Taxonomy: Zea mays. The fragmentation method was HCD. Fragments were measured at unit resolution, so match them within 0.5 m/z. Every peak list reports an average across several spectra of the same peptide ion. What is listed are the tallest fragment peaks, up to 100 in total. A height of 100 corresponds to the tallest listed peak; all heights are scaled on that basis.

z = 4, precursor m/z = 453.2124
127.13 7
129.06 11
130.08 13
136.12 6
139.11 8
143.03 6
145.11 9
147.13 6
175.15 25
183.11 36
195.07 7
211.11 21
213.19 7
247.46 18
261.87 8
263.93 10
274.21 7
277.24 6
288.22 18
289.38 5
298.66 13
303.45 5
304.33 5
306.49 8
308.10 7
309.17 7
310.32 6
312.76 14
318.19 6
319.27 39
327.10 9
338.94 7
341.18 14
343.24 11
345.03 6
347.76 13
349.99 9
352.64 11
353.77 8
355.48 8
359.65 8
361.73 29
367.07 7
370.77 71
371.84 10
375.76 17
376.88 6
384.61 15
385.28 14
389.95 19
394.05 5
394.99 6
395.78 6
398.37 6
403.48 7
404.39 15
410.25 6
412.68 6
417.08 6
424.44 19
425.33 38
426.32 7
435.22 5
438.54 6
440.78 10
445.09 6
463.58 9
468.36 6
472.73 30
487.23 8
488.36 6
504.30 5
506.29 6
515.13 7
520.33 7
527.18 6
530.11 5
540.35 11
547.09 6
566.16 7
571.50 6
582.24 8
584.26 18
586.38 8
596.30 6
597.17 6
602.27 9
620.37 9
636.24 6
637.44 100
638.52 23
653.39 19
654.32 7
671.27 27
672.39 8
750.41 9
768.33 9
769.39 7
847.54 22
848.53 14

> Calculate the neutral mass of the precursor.
Neutral mass: 1808.820 Da; formula: (m/z − 1.00728) × 4.

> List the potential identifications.
SGERGDS[Phospho]PPPLPDHLR
ID confidence: high, 85%
Not ruled out: S[Phospho]GERGDSPPPLPDHLR [very low, 15%]
Too few site-determining ions to place the modification firmly.

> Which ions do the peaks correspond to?
175.15  y1+
288.22  y2+
425.33  y3+
540.35  y4+
637.44  y5+
319.27  y5++
750.41  y6+
375.76  y6++
847.54  y7+
472.73  y8++
145.11  b2+
274.21  b3+
487.23  b5+
602.27  b6+
620.37  y5-NH3+
127.13  b2-H2O+
584.26  b6-H2O+
671.27  b7-H3PO4+
426.32  y3+ iso1
638.52  y5+ iso1
672.39  b7-H3PO4+ iso1
848.53  y7+ iso1

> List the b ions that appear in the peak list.
b2, b3, b5 and b6.

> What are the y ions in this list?
y1, y2, y3, y4, y5, y6, y7 and y8.

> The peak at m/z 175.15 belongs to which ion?
That peak, m/z 175.15, is y1+: the last residue (R), charge 1+.

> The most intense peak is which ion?
The ion y5+ accounts for m/z 637.44: the last 5 residues (PDHLR), charge 1+.